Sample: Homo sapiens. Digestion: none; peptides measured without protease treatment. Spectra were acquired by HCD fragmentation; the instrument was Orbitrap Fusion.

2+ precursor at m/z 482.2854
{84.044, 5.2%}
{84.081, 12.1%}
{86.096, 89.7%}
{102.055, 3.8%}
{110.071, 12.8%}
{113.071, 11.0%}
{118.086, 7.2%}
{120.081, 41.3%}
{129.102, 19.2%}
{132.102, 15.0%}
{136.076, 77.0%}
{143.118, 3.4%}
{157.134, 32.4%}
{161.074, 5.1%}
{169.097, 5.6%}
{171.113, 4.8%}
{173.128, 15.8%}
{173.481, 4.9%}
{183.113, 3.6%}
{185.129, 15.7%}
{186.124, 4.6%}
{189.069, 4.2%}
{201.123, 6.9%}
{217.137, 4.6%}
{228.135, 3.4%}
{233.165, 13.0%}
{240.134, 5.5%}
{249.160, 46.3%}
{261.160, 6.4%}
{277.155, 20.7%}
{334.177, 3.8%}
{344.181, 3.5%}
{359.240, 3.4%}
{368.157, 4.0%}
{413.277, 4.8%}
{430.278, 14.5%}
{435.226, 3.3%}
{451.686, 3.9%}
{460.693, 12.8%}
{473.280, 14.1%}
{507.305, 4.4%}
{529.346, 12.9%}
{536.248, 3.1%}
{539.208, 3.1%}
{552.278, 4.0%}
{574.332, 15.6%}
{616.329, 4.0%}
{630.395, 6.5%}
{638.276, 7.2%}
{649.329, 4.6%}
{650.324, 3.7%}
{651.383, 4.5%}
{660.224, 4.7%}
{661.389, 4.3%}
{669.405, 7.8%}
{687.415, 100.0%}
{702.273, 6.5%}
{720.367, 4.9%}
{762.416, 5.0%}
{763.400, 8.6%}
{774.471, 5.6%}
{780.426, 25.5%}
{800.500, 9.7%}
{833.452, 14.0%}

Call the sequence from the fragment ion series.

Precursor m/z 482.2854, charge 2+, neutral mass 962.556 Da.

y ladder (C-terminus first), start = water + proton (19.018):
y1 132.102: +113.084 = L/I
y3 359.240: +227.138 = maybe A + R, or L/I + N, or Q + V; order not shown
y4 430.278: +71.038 = A
y5 529.346: +99.068 = V
y6 630.395: +101.049 = T
y7 687.415: +57.020 = G
y8 800.500: +113.085 = L/I
From the last y ion to the intact peptide (MH+): 163.06 = Y

b-ion ladder, read starting at the N-terminus, from a single proton (1.007):
b2 277.155: +276.148 = maybe L/I + Y; order not shown
b3 334.177: +57.022 = G
b4 435.226: +101.049 = T

Sequence with mass gaps: YLGTVA{227.138}L. Each L may be isoleucine.

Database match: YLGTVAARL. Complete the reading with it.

227.138 Da is AR, whose residues add up to 227.138.
Calculated mass 962.555 Da; observed 962.556 Da.

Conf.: 99%
Peaks accounted for: 132.102 = y1 +L; 359.240 = y3 +AR; 430.278 = y4 +A; 529.346 = y5 +V; 630.395 = y6 +T; 687.415 = y7 +G; 800.500 = y8 +L; 277.155 = b2 +YL; 334.177 = b3 +G; 435.226 = b4 +T; 669.405 = y7-H2O; 249.160 = a2; 473.280 = parent-H2O++; 143.118 = int. LG-CO; 171.113 = int. LG; 173.128 = int. TV-CO; 183.113 = int. TV-H2O; 201.123 = int. TV; 86.096 = imm L/I; 136.076 = imm Y
Apparently also in the isolation window: ALETHPALL [z=2] - 185.129 = b2; 413.277 = y4; 552.278 = b5; 649.329 = b6; 651.383 = y6; 720.367 = b7; 780.426 = y7; 833.452 = b8